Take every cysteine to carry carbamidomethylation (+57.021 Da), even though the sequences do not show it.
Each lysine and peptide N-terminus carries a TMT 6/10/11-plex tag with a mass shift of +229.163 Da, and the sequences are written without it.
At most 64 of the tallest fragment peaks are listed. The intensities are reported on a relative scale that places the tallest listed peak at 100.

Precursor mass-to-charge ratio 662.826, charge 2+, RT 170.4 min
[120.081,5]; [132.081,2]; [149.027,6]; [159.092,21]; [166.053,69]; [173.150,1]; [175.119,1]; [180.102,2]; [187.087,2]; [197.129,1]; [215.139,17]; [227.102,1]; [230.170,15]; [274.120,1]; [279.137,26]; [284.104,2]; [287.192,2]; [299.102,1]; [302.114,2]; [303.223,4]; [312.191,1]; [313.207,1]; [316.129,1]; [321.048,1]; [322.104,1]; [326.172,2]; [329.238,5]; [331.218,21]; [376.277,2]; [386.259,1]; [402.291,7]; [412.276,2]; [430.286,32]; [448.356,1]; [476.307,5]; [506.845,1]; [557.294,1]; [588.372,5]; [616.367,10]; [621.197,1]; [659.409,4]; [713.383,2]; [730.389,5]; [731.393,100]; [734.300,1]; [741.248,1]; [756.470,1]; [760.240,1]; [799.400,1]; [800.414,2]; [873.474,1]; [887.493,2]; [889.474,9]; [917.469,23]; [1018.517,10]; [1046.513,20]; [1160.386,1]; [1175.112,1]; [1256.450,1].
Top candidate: TVWDWELM(ox) - almost certain
PTMs: oxidation on M8; Calculated mass: 1323.6372 Da; Explained intensity: 84%; Bond coverage: 7 of 7; Organism: Homo sapiens
Ion assignments: 159.092 (imm(W)); 166.053 (y_1); 215.139 (y_2-CH4SO); 230.170 (cleaved tag); 274.120 (int. WD-CO); 279.137 (y_2); 302.114 (int. WD); 303.223 (a_1); 316.129 (int. WE); 331.218 (b_1); 402.291 (a_2); 412.276 (b_2-H2O); 430.286 (b_2); 588.372 (a_3); 616.367 (b_3); 713.383 (b_4-H2O); 731.393 (b_4); 889.474 (a_5); 917.469 (b_5); 1018.517 (a_6); 1046.513 (b_6)

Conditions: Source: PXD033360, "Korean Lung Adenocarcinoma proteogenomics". Species of origin: Homo sapiens. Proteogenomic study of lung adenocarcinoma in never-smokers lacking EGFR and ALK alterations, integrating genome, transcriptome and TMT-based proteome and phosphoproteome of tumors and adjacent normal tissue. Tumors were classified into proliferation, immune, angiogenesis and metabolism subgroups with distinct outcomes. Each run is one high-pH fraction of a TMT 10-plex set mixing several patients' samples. Conditions of this sample: material: lung tissue; clinical group: never-smoker lung adenocarcinoma without EGFR or ALK alteration; extract: tryptic peptides, high-pH reversed-phase fraction, global proteome; fraction: 12. The peptides come from proteins digested with trypsin. The measurements used Q Exactive as the mass spectrometer and HCD for fragmentation.